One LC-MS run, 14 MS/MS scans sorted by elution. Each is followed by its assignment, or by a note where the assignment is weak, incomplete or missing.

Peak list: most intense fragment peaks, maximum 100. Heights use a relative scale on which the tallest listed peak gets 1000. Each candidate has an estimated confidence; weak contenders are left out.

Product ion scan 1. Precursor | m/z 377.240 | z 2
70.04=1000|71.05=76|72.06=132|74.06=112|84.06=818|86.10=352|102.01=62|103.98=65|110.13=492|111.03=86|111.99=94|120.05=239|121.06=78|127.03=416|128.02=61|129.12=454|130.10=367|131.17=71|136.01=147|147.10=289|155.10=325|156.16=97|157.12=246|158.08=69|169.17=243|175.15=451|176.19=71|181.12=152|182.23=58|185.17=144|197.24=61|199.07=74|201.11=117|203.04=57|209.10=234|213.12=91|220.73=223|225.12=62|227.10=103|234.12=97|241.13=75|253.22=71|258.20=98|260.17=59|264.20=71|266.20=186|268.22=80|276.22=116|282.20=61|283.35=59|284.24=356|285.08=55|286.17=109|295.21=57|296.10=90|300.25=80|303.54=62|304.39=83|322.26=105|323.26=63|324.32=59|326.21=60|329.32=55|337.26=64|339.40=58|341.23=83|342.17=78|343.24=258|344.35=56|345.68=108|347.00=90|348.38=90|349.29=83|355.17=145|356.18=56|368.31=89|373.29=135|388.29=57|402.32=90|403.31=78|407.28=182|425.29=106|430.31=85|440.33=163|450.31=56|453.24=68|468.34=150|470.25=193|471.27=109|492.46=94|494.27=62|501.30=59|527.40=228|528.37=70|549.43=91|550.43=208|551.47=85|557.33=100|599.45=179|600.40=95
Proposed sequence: no reliable match

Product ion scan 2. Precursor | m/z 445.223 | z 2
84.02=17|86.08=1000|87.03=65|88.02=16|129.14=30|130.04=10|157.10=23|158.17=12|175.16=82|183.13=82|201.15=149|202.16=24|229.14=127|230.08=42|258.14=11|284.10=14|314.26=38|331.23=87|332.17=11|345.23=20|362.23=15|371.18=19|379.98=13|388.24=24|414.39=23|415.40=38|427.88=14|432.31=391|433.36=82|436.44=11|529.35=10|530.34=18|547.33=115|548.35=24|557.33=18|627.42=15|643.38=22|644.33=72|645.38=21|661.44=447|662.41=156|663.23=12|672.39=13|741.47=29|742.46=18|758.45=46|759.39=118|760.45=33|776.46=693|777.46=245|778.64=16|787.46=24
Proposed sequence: IDNDTGVR
ID confidence: high
Formula: C35H60N12O15
Cleavages seen: 6 of 7
Organism: Toxoplasma gondii
Order not shown by the fragments: G6-V7
Peak identities: [(175.16, "y1+"), (331.23, "y3+"), (432.31, "y4+"), (547.33, "y5+"), (661.44, "y6+"), (776.46, "y7+"), (229.14, "b2+"), (157.10, "y1-H2O+"), (314.26, "y3-NH3+"), (414.39, "y4-H2O+"), (415.40, "y4-NH3+"), (643.38, "y6-H2O+"), (644.33, "y6-NH3+"), (758.45, "y7-H2O+"), (759.39, "y7-NH3+"), (201.15, "a2+"), (433.36, "y4+ M+1"), (548.35, "y5+ M+1"), (645.38, "y6-NH3+ M+1"), (662.41, "y6+ M+1"), (760.45, "y7-NH3+ M+1"), (777.46, "y7+ M+1")]

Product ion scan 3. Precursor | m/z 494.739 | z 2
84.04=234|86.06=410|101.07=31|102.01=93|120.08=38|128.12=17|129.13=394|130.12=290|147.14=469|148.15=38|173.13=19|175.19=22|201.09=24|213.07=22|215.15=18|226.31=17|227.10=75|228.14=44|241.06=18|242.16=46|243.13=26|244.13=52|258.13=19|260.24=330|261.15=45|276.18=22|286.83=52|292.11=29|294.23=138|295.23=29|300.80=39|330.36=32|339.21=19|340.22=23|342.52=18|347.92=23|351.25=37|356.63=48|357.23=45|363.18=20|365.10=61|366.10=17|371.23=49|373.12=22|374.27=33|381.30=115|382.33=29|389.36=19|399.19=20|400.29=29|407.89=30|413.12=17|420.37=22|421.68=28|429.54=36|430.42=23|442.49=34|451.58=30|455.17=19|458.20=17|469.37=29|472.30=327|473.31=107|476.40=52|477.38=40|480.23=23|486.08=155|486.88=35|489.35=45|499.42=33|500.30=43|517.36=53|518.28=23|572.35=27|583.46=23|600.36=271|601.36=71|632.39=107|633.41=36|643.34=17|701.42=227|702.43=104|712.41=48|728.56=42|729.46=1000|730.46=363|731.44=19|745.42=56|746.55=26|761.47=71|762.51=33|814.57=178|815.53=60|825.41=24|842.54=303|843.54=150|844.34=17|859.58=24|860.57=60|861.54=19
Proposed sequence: no reliable match

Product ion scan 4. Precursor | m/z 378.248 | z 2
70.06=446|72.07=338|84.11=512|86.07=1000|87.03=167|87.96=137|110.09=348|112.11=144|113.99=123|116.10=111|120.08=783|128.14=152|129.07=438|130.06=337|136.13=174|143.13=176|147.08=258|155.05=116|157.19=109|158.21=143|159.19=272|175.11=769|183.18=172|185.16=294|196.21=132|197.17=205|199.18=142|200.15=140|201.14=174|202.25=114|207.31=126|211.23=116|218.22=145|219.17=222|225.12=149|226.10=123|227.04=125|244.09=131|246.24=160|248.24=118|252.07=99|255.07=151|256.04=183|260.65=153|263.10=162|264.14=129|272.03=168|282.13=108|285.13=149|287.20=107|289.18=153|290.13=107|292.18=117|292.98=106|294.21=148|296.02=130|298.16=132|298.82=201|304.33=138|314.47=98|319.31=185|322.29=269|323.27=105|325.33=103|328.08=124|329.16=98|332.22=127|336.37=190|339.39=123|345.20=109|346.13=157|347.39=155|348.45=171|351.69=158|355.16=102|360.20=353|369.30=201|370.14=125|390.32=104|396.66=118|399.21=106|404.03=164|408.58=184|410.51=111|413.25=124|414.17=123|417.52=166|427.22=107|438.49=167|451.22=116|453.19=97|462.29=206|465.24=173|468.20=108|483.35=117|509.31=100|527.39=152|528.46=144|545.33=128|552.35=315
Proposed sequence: none found

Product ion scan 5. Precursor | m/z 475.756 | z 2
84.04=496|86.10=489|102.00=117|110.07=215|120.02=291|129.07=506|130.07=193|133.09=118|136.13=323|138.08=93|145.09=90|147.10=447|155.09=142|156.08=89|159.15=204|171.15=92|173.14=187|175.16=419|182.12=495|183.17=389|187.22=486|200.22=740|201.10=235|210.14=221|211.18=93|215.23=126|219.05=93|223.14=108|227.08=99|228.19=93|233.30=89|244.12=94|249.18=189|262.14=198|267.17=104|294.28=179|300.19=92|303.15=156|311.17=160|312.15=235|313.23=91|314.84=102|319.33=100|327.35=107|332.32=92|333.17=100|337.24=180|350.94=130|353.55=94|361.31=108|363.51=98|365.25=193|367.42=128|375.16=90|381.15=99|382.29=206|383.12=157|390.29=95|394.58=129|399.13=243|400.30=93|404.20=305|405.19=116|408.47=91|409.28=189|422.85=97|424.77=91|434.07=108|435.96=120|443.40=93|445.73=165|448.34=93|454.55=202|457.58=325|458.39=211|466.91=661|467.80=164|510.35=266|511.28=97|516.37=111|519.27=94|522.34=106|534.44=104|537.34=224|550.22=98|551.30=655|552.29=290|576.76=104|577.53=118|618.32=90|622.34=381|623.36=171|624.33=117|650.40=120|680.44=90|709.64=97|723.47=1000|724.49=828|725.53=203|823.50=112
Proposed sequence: QVTAFTGAR
ID confidence: fairly high
Formula: C41H67N13O13
Cleavages seen: 6 of 8
Organism: Toxoplasma gondii
Order not shown by the fragments: Q1-V2, G7-A8
Peak identities: [(175.16, "y1+"), (303.15, "y3+"), (404.20, "y4+"), (551.30, "y5+"), (622.34, "y6+"), (723.47, "y7+"), (210.14, "b2-H2O+"), (311.17, "b3-H2O+"), (312.15, "b3-NH3+"), (200.22, "a2+"), (466.91, "precursor-H2O++"), (120.02, "imm F"), (405.19, "y4+ M+1"), (552.29, "y5+ M+1"), (623.36, "y6+ M+1")]

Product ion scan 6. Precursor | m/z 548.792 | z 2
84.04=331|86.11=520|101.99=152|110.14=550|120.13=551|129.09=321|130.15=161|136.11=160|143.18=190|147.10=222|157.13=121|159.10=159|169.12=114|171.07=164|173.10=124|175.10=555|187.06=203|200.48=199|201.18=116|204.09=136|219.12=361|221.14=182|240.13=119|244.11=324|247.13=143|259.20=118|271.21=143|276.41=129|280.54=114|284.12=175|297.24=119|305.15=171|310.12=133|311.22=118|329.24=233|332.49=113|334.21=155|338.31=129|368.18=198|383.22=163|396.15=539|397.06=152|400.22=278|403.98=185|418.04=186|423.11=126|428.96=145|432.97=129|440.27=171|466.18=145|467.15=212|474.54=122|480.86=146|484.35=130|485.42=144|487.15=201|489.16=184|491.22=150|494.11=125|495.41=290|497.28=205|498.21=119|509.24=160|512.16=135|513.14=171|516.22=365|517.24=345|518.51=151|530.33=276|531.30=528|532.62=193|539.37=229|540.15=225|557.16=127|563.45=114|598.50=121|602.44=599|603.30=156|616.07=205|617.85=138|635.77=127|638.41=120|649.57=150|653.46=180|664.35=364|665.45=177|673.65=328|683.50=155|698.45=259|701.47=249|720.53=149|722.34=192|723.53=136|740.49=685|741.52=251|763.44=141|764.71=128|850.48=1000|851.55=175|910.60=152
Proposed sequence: GEGISGVGPAPR
ID confidence: fairly high
Formula: C46H77N15O16
Cleavages seen: 7 of 11
Organism: Toxoplasma gondii
Order not shown by the fragments: G1-E2, G6-V7, P9-P11
Peak identities: [(175.10, "y1+"), (440.27, "y4+"), (497.28, "y5+"), (653.46, "y7+"), (740.49, "y8+"), (910.60, "y10+"), (187.06, "b2+"), (244.11, "b3+"), (157.13, "y1-H2O+"), (169.12, "b2-H2O+"), (159.10, "a2+"), (329.24, "a4+"), (86.11, "imm L/I"), (741.52, "y8+ M+1")]

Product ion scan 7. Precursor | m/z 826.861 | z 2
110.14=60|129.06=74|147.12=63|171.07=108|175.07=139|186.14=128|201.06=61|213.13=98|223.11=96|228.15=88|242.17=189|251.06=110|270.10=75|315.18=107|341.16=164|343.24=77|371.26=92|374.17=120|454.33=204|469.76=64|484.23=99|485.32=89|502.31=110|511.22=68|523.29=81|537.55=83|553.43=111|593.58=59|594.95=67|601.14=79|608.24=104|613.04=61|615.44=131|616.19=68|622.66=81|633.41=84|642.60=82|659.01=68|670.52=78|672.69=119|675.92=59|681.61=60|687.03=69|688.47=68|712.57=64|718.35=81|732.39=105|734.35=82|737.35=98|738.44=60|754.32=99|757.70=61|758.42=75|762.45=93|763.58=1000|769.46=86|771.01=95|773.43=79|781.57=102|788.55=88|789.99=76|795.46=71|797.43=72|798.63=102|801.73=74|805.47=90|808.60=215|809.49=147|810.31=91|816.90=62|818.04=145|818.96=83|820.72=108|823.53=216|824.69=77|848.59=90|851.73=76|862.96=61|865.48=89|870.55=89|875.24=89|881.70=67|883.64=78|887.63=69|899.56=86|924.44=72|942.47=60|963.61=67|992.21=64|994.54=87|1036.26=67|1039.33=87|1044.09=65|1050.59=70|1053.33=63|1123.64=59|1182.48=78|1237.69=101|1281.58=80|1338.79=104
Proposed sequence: NAETNEEQEAGASFR
ID confidence: high
Formula: C66H101N21O29
Cleavages seen: 10 of 14
Organism: Toxoplasma gondii
Order not shown by the fragments: N1-A2, G11-F14
Peak identities: [(175.07, "y1+"), (537.55, "y5+"), (608.24, "y6+"), (737.35, "y7+"), (865.48, "y8+"), (994.54, "y9+"), (1123.64, "y10+"), (1237.69, "y11+"), (1338.79, "y12+"), (734.35, "y13++"), (186.14, "b2+"), (315.18, "b3+"), (502.31, "a5+"), (818.04, "precursor-H2O++"), (738.44, "y7+ M+1")]

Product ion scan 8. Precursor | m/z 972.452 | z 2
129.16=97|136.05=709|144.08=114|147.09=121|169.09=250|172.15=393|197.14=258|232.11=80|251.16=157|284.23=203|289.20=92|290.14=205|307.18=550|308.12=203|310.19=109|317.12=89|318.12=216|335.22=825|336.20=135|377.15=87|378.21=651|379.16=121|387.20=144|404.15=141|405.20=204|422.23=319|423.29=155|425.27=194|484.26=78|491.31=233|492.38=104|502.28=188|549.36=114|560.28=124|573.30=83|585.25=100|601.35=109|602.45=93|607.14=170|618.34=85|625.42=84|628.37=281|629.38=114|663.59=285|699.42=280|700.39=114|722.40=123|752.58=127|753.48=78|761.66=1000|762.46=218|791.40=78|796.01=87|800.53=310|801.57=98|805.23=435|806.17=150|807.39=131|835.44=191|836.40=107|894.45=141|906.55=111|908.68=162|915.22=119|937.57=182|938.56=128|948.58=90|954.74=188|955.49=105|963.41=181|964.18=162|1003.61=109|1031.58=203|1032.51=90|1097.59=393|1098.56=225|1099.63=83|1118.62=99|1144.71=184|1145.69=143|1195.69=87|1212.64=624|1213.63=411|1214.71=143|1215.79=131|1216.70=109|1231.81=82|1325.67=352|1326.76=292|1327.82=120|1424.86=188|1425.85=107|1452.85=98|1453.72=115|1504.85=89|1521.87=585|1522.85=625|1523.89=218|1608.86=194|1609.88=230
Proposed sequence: no confident match

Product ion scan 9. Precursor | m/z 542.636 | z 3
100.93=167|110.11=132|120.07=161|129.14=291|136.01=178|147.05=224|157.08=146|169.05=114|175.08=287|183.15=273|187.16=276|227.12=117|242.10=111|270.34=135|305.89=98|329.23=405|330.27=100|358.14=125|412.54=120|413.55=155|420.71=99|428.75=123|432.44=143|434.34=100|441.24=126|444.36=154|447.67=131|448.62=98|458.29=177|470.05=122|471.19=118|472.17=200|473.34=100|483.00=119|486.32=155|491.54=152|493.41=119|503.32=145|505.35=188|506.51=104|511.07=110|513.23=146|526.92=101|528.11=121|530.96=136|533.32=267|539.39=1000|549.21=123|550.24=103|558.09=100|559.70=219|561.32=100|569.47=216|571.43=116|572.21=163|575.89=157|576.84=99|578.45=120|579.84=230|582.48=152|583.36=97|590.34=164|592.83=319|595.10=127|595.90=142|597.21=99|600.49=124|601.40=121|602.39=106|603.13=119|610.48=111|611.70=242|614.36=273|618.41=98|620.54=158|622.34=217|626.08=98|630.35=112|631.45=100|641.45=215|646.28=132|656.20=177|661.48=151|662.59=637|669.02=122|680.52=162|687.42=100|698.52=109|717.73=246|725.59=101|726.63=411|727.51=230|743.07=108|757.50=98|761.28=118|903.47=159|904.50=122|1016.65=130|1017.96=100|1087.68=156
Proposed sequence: SSQTTRLELAPIPGR
ID confidence: fairly high
Formula: C69H120N22O23
Cleavages seen: 7 of 14
Organism: Toxoplasma gondii
Order not shown by the fragments: S1-Q3, R6-E8, P13-R15
Peak identities: [(329.23, "y3+"), (539.39, "y5+"), (610.48, "y6+"), (561.32, "y10++"), (662.59, "y12++"), (505.35, "b5+"), (903.47, "b8+"), (1016.65, "b9+"), (1087.68, "b10+"), (592.83, "b11++"), (157.08, "b2-H2O+ or y1-H2O+"), (175.08, "b2+ or y1+"), (726.63, "y13++ or b14++")]

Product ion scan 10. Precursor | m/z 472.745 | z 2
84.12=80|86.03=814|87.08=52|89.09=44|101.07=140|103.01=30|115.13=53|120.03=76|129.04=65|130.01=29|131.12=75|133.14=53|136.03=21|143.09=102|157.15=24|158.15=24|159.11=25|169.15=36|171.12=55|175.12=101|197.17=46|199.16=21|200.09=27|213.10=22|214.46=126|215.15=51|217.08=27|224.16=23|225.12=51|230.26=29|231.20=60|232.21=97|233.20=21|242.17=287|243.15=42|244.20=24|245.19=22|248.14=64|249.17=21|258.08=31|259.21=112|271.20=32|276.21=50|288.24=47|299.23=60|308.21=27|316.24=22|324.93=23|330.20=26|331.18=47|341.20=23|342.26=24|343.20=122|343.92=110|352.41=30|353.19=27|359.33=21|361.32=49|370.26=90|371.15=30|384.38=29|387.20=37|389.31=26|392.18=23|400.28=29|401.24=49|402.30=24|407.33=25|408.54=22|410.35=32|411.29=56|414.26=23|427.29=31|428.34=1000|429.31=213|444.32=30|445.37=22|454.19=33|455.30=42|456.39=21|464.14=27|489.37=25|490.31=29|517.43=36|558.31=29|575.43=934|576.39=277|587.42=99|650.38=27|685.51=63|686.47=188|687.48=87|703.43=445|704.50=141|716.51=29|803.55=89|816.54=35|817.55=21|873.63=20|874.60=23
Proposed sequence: unknown

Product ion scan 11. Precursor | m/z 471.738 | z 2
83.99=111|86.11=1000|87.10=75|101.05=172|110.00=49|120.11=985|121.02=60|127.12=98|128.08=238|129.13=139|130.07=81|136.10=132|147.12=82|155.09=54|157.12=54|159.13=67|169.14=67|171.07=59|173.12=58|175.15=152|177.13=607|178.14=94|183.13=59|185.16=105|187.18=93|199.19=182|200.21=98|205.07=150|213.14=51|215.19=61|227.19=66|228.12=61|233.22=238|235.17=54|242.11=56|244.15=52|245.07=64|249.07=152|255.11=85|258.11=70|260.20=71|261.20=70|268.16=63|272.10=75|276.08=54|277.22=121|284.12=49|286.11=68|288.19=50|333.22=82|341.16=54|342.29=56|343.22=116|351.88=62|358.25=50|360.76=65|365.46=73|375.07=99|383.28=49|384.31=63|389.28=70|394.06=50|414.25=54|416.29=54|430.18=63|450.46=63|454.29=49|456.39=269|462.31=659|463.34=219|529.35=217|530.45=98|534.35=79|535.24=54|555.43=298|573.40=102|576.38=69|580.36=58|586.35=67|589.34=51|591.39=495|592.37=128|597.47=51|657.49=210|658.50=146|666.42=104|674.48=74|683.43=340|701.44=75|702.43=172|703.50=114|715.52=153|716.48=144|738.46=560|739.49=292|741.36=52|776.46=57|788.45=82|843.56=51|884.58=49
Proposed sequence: GFFESLSR
ID confidence: medium
Peak identities: [(175.15, "y1+"), (462.31, "y4+"), (591.39, "y5+"), (738.46, "y6+"), (205.07, "b2+"), (157.12, "y1-H2O+"), (244.15, "y2-H2O+"), (358.25, "y3-NH3+"), (187.18, "b2-H2O+"), (177.13, "a2+"), (86.11, "imm L/I"), (120.11, "imm F"), (463.34, "y4+ M+1"), (592.37, "y5+ M+1"), (739.49, "y6+ M+1")]

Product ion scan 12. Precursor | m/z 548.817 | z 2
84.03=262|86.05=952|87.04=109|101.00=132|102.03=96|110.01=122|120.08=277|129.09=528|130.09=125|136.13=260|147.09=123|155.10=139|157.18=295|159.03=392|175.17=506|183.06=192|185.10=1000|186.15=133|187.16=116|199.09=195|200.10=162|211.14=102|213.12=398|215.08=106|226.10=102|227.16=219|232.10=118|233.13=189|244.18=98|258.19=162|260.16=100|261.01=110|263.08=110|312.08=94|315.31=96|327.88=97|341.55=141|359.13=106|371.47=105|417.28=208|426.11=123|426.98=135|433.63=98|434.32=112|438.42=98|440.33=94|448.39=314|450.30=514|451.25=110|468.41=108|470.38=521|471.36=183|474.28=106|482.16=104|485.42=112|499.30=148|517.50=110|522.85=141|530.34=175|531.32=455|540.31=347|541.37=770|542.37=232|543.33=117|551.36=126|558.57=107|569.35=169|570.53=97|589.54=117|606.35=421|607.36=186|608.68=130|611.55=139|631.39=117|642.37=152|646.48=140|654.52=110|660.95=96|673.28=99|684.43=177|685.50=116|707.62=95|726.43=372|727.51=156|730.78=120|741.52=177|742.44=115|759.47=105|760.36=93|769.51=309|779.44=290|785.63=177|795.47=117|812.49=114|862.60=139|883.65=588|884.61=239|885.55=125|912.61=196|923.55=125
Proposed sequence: not identified

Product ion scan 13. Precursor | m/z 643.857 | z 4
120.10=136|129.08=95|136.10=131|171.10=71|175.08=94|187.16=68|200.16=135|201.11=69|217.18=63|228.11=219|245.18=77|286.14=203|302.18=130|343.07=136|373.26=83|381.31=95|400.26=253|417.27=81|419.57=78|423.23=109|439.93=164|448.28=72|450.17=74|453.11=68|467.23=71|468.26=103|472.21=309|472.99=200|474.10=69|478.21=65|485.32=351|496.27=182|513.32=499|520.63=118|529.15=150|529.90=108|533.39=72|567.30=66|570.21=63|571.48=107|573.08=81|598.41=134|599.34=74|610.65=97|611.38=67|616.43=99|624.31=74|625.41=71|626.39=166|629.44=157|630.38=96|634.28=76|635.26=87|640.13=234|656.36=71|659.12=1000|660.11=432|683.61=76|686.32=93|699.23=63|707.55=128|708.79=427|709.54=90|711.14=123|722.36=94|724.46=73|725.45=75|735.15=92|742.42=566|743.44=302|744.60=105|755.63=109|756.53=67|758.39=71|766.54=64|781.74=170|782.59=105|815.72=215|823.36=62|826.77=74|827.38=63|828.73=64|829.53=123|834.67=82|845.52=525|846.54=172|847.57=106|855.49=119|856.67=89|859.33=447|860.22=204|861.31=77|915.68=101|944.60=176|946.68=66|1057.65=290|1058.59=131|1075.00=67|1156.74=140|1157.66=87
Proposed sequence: unidentified

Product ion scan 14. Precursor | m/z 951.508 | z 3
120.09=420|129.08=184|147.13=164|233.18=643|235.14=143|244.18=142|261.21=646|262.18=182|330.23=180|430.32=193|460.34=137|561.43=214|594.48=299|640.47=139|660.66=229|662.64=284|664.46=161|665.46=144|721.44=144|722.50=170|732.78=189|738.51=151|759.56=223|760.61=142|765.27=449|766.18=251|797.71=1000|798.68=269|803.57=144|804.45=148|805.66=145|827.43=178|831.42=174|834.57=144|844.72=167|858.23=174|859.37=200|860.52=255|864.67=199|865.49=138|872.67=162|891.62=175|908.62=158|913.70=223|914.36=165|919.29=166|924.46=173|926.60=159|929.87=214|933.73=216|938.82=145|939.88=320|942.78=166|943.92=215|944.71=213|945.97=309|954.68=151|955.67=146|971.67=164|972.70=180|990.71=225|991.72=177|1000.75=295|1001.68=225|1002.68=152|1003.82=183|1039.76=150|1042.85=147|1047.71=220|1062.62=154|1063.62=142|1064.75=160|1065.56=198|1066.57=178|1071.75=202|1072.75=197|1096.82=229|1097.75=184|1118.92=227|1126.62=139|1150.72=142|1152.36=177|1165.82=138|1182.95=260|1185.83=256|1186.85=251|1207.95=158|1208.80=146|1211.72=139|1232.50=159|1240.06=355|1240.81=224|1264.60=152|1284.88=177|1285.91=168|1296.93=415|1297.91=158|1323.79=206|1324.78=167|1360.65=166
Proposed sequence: not identified

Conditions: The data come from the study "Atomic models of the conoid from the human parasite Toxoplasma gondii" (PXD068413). The sample was obtained from Toxoplasma gondii. The protein sample was treated with trypsin for digestion. MS used: Orbitrap Eclipse. Expect fragment mass errors of up to 0.5 m/z.